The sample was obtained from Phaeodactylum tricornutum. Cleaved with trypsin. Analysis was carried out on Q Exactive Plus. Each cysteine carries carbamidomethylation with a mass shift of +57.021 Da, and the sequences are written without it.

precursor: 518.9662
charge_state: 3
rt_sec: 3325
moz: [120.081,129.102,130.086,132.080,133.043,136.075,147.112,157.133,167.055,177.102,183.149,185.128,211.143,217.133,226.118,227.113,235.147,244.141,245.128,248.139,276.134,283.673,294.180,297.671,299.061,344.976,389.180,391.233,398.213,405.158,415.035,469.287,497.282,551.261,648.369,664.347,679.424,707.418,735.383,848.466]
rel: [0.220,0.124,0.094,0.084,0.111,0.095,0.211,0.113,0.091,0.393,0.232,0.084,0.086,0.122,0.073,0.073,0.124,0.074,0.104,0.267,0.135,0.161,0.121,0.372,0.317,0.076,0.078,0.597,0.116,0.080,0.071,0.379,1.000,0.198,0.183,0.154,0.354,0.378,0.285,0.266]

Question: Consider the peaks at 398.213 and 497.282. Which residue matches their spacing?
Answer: The observed gap, 99.069, agrees with the residue mass of valine (V), 99.068.

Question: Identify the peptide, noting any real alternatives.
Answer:
#1 SRPGVPILALCPFK, probability 99%

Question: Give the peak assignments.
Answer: immonium F 120.081; y1-H2O 129.102; y1-NH3 130.086; immonium C(cam) 133.043; y1 147.112; int LA-CO 157.133; int PI-CO 183.149; int LA 185.128; int PI 211.143; int PF-CO 217.133; b2-NH3 227.113; b2 244.141; int PF 245.128; y4 2+ 276.134; y2 294.180; b6 2+ 297.671; y3 391.233; b4 398.213; int CPF 405.158; a5 469.287; b5 497.282; y4 551.261; y5 664.347; a7 679.424; b7 707.418; y6 735.383; y7 848.466